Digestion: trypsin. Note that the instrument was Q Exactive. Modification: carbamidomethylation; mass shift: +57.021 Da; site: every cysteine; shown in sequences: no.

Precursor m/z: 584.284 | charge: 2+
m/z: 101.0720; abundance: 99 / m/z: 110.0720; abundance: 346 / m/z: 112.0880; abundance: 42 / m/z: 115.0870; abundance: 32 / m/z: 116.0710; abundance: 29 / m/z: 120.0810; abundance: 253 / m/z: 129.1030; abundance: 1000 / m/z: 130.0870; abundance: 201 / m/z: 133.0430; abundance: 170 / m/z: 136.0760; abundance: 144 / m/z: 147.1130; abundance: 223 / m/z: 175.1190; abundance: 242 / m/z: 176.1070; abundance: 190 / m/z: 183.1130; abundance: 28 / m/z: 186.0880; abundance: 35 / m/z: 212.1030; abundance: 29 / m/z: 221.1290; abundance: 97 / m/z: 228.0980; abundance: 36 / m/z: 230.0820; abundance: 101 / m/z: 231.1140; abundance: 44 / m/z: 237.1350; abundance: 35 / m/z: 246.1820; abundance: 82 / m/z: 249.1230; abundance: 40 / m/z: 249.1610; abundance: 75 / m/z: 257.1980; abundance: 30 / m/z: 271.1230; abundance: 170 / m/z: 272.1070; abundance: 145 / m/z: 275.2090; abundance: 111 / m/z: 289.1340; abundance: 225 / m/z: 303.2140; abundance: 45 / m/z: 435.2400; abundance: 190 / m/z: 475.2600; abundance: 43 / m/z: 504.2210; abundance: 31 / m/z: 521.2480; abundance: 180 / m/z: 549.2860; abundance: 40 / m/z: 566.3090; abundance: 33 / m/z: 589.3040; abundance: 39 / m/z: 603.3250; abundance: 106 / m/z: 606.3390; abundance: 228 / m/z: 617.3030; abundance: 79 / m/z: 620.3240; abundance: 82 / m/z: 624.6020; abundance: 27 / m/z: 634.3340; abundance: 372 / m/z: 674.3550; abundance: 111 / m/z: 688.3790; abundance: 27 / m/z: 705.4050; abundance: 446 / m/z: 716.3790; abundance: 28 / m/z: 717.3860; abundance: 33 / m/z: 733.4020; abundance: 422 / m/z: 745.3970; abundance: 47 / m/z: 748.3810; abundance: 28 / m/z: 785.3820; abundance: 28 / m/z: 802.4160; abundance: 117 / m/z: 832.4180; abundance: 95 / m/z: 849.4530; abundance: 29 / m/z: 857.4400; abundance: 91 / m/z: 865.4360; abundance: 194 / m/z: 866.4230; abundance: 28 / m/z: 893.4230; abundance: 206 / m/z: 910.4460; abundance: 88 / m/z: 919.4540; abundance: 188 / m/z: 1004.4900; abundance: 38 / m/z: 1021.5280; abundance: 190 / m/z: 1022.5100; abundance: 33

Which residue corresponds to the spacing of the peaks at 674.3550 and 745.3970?
The gap equals 71.0420 and corresponds to alanine (A), which has a residue mass of 71.0371.

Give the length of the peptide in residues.
11 residues in total.

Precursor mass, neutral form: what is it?
Applying (m/z − 1.00728) × 2 yields 1166.553 Da.

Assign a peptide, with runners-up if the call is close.
FTSSAAQTAQR, probability 0.90

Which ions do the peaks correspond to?
175.1190 = y1 | 475.2600 = y4 | 603.3250 = y5 | 674.3550 = y6 | 745.3970 = y7 | 832.4180 = y8 | 919.4540 = y9 | 249.1230 = b2 | 231.1140 = b2-H2O | 221.1290 = a2 | 101.0720 = Q immonium | 112.0880 = R-NH3 immonium | 120.0810 = F immonium

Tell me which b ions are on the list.
b2.

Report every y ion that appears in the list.
y1, y4, y5, y6, y7, y8 and y9.

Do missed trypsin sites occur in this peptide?
Missed cleavages: none.

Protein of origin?
Sacsin/Nov domain-containing protein (NCU03811, Q1K7G1), residues 298 to 308.